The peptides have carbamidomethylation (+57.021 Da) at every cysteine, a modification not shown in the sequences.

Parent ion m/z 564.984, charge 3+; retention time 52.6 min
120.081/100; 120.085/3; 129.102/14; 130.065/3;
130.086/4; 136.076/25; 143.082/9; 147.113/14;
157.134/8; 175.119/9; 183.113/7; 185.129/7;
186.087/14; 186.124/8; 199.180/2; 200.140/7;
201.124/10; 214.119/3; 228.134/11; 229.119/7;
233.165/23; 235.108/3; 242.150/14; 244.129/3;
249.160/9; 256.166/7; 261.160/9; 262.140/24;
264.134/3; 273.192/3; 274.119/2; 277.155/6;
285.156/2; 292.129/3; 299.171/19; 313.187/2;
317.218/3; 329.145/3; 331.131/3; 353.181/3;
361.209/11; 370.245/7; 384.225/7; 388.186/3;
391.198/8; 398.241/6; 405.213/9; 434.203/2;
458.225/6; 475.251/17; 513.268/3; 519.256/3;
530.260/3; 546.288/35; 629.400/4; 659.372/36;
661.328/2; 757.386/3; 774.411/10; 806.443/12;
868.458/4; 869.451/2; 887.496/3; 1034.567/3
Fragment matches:
m/z 120.081: F immonium
m/z 129.102: y1-18
m/z 130.086: y1-17
m/z 136.076: Y immonium
m/z 143.082: b2
m/z 147.113: y1
m/z 157.134: internal AI-28
m/z 185.129: internal AI
m/z 186.087: internal AN
m/z 186.124: internal NV-28
m/z 200.140: internal IN-28
m/z 214.119: internal NV
m/z 228.134: internal IN
m/z 233.165: internal LF-28
m/z 242.150: internal IQ
m/z 244.129: y2-18
m/z 249.160: internal YI-28
m/z 256.166: b3
m/z 261.160: internal LF
m/z 262.140: y2
m/z 264.134: internal QY-28
m/z 277.155: internal YI
m/z 285.156: internal ANV
m/z 292.129: internal QY
m/z 299.171: internal LAN
m/z 313.187: internal AIQ
m/z 329.145: internal NVD
m/z 361.209: y3
m/z 384.225: b4
m/z 391.198: internal YIN
m/z 398.241: internal LANV
m/z 405.213: internal IQY
m/z 458.225: y4-17
m/z 475.251: y4
m/z 519.256: internal QYIN
m/z 530.260: b5-17
m/z 546.288: y5
m/z 659.372: y6
m/z 757.386: b7-17
m/z 774.411: b7
m/z 806.443: y7
m/z 887.496: b8
m/z 1034.567: b9
Possible sequences:
  AAIQYINLFLANVDK - 0.99
PTMs: none | Molecular formula: C79H125N19O22 | Explained intensity: 86% | Bond coverage: 11 of 14 | Measured neutral mass: 1691.930 Da | Order not fixed by the main ion series: Y5-N7

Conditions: Proteins were digested with trypsin. Instrument: Q Exactive (fragmentation by HCD).